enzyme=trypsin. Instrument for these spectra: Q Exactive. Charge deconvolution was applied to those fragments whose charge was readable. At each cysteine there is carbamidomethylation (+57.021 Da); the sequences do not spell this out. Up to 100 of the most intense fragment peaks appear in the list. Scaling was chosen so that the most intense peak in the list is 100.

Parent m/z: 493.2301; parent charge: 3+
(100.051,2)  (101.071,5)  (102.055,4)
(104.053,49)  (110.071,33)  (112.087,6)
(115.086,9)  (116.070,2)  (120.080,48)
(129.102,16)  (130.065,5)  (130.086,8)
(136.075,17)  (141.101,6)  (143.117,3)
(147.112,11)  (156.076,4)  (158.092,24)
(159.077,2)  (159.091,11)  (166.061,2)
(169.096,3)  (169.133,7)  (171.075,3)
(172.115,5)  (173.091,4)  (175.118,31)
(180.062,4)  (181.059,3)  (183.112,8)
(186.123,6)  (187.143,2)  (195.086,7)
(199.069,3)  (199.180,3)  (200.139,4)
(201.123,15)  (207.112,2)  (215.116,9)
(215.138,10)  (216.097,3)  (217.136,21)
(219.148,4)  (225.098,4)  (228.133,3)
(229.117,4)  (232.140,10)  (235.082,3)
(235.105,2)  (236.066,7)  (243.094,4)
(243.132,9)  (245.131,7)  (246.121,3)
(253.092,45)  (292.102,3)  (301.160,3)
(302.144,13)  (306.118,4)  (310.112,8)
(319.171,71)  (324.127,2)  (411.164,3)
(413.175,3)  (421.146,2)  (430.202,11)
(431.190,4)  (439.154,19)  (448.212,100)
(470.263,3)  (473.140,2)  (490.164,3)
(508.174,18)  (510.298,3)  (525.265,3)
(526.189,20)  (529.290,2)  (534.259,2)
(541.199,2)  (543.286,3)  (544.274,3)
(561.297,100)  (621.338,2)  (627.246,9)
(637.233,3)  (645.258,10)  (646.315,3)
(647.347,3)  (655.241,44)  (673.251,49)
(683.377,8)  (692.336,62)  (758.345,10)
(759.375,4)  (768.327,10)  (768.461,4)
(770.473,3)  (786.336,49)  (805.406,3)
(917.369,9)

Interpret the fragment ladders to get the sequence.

Taking the precursor at m/z 493.2301 with its charge of 3+, we get a neutral mass of 1476.668 Da.

y series, read from the C-terminus, starting from water plus a proton (19.018):
y1 175.118: +156.100 = R
y2 232.140: +57.022 = G
y3 319.171: +87.031 = S
y4 448.212: +129.041 = E
y5 561.297: +113.085 = L/I
y6 692.336: +131.039 = M
The whole peptide (MH+) lies 785.34 above the last y ion, matching a stretch of undetermined residues

Here is the b series, read from the N-terminus and starting from a proton (1.007):
b2 253.092: +252.085 = a gap, perhaps D + H
b3 310.112: +57.020 = G
b4 439.154: +129.042 = E
b5 526.189: +87.035 = S
b6 673.251: +147.062 = F
b7 786.336: +113.085 = L/I
b8 917.369: +131.033 = M

Result: [252.085]GESFLMLESGR, incomplete where a mass is shown. Leu and Ile weigh the same, so both are written L.

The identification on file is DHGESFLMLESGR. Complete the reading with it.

DH accounts for the 252.085 gap (calc. 252.086).
The whole peptide comes to 1476.667 Da, against 1476.668 measured.

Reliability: near certain, 99%
Ion assignments: 102.055 imm E, 104.053 imm M, 110.071 imm H, 112.087 imm R-NH3, 120.080 imm F, 158.092 y1-NH3, 175.118 y1, 195.086 HG internal, 207.112 SF-CO internal, 215.116 y2-NH3, 215.138 LE-CO internal, 216.097 y4-NH3++, 217.136 LM-CO internal, 225.098 a2, 232.140 y2, 235.082 b2-H2O, 235.105 SF internal, 243.132 LE internal, 245.131 LM internal, 253.092 b2, 292.102 b3-H2O, 301.160 y3-H2O, 302.144 y3-NH3, 306.118 HGE-H2O internal, 310.112 b3, 319.171 y3, 324.127 HGE internal, 421.146 b4-H2O, 430.202 y4-H2O, 431.190 y4-NH3, 439.154 b4, 448.212 y4, 508.174 b5-H2O, 526.189 b5, 543.286 y5-H2O, 544.274 y5-NH3, 561.297 y5, 645.258 a6, 655.241 b6-H2O, 673.251 b6, 692.336 y6, 758.345 a7, 768.327 b7-H2O, 786.336 b7, 917.369 b8